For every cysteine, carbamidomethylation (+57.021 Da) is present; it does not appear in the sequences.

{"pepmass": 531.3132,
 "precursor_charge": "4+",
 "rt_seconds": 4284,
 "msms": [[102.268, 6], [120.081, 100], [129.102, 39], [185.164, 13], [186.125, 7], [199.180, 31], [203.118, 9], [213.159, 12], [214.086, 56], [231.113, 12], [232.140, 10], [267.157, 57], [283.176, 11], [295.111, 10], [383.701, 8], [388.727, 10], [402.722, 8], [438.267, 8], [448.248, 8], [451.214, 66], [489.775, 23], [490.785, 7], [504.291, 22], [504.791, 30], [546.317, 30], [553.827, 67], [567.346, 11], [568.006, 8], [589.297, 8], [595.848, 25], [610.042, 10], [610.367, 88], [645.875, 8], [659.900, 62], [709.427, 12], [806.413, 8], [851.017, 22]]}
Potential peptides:
1. FM(ox)KPGKVVLVLAGRYSGRK	0.90
Mods: oxidation on M2; Calculated mass: 2121.2245 Da; Mass error: -0.4 ppm; Bonds covered: 7 of 18; Protein: Large ribosomal subunit protein eL27 (RPL27, P61353); Species: Homo sapiens; Precursor neutral mass: 2121.224 Da
Assigned peaks: imm. F 120.081, y1-H2O 129.102, int. VL-CO 185.164, int. GK 186.125, int. VL 213.159, b2-CH4SO 231.113, int. KPG 283.176, b2 295.111, b7^2+ 402.722, y9^2+ 504.291, y10^2+ 553.827, y16^3+ 567.346, y17^3+ 610.042, y11^2+ 610.367, y12^2+ 659.900, y13^2+ 709.427, y7-NH3 806.413

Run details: Material from Homo sapiens was analysed. Digestion of the proteins employed trypsin. The experiment used Q Exactive as its mass spectrometer.